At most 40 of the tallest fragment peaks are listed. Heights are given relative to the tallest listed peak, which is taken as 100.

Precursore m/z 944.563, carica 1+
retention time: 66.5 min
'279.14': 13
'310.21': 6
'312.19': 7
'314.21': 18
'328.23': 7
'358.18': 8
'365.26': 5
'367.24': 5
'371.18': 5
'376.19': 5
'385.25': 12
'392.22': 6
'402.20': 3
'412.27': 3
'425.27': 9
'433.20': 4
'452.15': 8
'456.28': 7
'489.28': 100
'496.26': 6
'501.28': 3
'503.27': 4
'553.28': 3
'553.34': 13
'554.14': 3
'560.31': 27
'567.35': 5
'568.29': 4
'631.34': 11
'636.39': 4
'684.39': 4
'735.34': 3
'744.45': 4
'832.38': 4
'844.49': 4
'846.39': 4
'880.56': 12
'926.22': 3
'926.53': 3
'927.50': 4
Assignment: SLLAAPIM[Oxidation]L
Match confidence: likely
Close rivals: TVLAAPLLM[Oxidation] (unlikely)
More than one peptide fits the precursor and some of the fragments.
What each peak is, assuming the first: y2 at 279.14, y3 at 392.22, y4 at 489.28, y5 at 560.31, y6 at 631.34, y7 at 744.45, b3 at 314.21, b4 at 385.25, b5 at 456.28, b6 at 553.34, y4-CH4SO at 425.27, y6-CH4SO at 567.35, b4-H2O at 367.24, precursor-CH4SO at 880.56, precursor-H2O at 926.53, precursor-NH3 at 927.50, internal PIM[Oxidation] at 358.18

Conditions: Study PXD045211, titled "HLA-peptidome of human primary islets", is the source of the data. Derived from Homo sapiens. Experimental condition: material: pancreatic islets; clinical group: non-diabetic donor; treatment: none (untreated); extract: HLA class I-bound peptides (W6/32 immunoprecipitation). Digestion enzyme: none used. The measurements were made on timsTOF SCP.